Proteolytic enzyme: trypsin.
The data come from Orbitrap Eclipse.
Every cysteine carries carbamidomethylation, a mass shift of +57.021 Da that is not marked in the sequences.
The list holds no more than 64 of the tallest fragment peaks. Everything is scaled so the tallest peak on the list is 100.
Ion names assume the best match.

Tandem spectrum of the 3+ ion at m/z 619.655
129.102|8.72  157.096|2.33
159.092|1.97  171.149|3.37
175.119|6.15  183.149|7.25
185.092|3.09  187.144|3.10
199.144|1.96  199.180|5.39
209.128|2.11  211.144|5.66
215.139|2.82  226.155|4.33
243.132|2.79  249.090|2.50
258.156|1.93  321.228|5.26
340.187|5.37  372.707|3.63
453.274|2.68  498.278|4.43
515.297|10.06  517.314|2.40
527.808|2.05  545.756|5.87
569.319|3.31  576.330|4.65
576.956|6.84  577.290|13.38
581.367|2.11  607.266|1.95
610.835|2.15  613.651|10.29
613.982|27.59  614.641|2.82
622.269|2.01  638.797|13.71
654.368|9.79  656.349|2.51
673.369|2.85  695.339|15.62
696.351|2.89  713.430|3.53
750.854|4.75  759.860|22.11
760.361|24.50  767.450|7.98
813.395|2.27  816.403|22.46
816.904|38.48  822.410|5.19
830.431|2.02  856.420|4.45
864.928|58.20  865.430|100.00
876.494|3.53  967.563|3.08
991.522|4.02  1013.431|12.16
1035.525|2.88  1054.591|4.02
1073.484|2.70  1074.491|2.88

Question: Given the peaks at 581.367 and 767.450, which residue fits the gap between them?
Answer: The gap is 186.083, which matches tryptophan (W), residue mass 186.079.

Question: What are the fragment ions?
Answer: y1 = 175.119, y4^2+ = 258.156, y6 = 673.369, y7^2+ = 372.707, y10^2+ = 545.756, y11^2+ = 638.797, y12^2+ = 695.339, y13^2+ = 759.860, y14^2+ = 816.403, y15^2+ = 864.928, y15^3+ = 576.956, b2 = 226.155, b5 = 581.367, b6 = 767.450, y4-17 = 498.278, y5-17 = 569.319, y6-17 = 656.349, y8-17 = 856.420, y10-17 = 1073.484, y13-18^2+ = 750.854, b2-17 = 209.128, b3-18 = 321.228, p-18^3+ = 613.651, p-17^3+ = 613.982, internal-PS-28 = 157.096, internal-PL-28 = 183.149, internal-PS = 185.092, internal-PL = 211.144, internal-LE-28 = 215.139, internal-LE = 243.132, internal-PLE = 340.187, internal-PLEL = 453.274, imm(W) = 159.092, y15^3+ isotope = 577.290, y13^2+ isotope = 760.361, y14^2+ isotope = 816.904, y15^2+ isotope = 865.430, y10-17 isotope = 1074.491

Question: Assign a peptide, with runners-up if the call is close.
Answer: KPLELWGCEASAPSRR (prob. 0.99)